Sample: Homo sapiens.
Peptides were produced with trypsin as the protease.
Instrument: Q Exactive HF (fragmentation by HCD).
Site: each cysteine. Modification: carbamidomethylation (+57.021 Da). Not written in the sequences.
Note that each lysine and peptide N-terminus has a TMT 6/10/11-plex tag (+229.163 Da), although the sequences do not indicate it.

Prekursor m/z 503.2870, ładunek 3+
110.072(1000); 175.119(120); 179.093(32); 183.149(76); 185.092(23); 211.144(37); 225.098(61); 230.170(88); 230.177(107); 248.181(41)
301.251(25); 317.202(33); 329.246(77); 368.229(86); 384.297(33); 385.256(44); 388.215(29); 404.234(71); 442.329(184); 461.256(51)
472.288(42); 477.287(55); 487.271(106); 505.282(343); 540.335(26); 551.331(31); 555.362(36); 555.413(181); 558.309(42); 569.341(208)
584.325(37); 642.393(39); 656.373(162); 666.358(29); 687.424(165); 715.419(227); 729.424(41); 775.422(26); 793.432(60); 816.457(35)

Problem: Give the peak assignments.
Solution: 175.119 (y1), 385.256 (y3), 472.288 (y4), 569.341 (y5), 656.373 (y6), 793.432 (y7), 317.202 (b1), 404.234 (b2), 505.282 (b3), 715.419 (b5), 368.229 (y3-NH3), 551.331 (y5-H2O), 775.422 (y7-H2O), 388.215 (y7-H2O 2+), 487.271 (b3-H2O), 584.325 (b4-H2O), 461.256 (b7-H2O 2+), 477.287 (a3), 687.424 (a5), 183.149 (int. PL-CO), 185.092 (int. SP), 211.144 (int. PL), 225.098 (int. HS), 110.072 (imm(H)), 230.170 (whole tag)

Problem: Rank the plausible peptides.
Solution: {"SSTPLHSPSPIR": 0.99}